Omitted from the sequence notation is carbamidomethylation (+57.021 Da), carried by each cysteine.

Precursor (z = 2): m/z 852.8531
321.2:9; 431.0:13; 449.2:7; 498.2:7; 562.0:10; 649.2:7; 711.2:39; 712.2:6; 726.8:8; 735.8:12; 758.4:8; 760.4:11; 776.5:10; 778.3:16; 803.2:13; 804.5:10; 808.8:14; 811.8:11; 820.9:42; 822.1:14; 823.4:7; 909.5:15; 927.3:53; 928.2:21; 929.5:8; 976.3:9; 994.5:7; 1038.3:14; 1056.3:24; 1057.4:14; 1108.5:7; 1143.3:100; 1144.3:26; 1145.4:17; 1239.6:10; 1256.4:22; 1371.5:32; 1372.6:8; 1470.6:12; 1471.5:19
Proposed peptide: SM[+15.9949]VDLSESENM[+15.9949]ESSK
Match confidence: firm
Formula: C65H109N17O32S2 | Bond coverage: 10 of 14 | Protein: Uncharacterized protein YGR237C (YGR237C, P50089) | Protein's organism: Saccharomyces cerevisiae | Measured neutral mass: 1703.692 Da
Matched peaks:
321.2  y3
431.0  b4-18
449.2  b4
562.0  b5
649.2  b6
711.2  y6
712.2  y6 13C
726.8  y13-18^2
735.8  y13^2
760.4  b7-18
778.3  b7
823.4  y7-17
927.3  y8
928.2  y8 13C
976.3  b9-18
994.5  b9
1038.3  y9-18
1056.3  y9
1057.4  y9 13C
1108.5  b10
1143.3  y10
1144.3  y10 13C
1256.4  y11
1371.5  y12
1372.6  y12 13C
1470.6  y13
1471.5  b13

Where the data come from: The sample was sourced from Saccharomyces cerevisiae. The peptides come from proteins digested with trypsin. Fragment tolerance: 0.5 m/z.